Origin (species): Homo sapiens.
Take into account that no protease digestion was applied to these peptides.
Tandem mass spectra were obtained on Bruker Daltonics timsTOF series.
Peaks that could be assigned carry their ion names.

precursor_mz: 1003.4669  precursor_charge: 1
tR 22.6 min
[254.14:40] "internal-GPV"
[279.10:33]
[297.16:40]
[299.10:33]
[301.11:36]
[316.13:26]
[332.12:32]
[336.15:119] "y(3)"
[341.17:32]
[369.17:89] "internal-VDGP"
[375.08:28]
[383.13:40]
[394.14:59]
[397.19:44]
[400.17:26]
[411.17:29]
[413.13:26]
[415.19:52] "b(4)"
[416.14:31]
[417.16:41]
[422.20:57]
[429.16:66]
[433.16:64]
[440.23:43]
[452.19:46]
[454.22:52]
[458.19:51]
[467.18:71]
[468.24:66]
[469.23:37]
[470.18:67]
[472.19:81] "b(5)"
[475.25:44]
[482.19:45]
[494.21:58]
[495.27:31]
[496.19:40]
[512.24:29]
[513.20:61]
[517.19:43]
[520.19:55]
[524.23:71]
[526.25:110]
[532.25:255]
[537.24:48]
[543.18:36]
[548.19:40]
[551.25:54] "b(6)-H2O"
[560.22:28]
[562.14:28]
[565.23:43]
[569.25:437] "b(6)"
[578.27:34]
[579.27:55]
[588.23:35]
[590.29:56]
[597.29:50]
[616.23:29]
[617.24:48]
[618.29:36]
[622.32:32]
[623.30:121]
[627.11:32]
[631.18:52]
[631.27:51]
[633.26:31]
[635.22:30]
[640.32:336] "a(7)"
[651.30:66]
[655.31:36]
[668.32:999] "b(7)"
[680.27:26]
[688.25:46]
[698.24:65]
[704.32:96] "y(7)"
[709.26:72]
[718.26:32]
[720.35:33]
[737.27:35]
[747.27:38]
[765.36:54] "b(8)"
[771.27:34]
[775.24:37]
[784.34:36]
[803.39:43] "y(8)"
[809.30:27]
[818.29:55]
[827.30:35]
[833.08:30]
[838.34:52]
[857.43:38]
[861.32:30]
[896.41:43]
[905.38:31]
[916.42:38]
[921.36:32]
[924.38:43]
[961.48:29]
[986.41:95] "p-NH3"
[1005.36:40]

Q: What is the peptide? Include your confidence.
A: AEVDGPVPGY (prob. 0.99)